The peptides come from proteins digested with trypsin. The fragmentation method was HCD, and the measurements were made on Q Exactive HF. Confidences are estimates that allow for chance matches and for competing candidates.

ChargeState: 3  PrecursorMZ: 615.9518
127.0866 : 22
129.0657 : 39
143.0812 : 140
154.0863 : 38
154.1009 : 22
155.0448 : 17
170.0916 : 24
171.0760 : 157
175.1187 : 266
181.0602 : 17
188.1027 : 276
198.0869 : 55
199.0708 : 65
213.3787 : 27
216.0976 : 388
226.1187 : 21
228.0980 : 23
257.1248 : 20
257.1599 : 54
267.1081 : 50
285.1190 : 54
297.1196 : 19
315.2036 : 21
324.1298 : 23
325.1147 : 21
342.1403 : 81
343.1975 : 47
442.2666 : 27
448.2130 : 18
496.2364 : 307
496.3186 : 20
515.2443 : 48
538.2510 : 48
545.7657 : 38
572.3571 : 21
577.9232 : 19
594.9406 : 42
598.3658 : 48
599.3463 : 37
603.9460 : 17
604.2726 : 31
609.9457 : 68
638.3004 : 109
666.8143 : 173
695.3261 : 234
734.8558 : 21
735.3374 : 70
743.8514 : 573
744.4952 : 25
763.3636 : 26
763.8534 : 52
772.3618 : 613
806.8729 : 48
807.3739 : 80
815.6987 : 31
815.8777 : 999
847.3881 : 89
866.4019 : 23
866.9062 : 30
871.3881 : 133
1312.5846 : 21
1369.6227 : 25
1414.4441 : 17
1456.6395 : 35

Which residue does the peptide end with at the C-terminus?
Arginine [R].

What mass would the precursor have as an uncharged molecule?
The calculation (m/z − 1.00728) × 3 returns 1844.834 Da.

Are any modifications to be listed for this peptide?
No.

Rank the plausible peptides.
NTSGPGGGQSRPSNTTGDR
How sure: confident
Also possible: -

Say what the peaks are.
175.1187: y(1)
448.2130: y(4)
847.3881: y(8)
545.7657: y(10)++
638.3004: y(12)++
666.8143: y(13)++
695.3261: y(14)++
743.8514: y(15)++
772.3618: y(16)++
515.2443: y(16)+++
815.8777: y(17)++
866.4019: y(18)++
216.0976: b(2)
735.3374: y(15)-NH3++
763.3636: y(16)-H2O++
763.8534: y(16)-NH3++
806.8729: y(17)-H2O++
198.0869: b(2)-H2O
199.0708: b(2)-NH3
285.1190: b(3)-H2O
342.1403: b(4)-H2O
188.1027: a(2)
609.9457: parent-H2O+++
807.3739: y(17)-H2O++ 13C
866.9062: y(18)++ 13C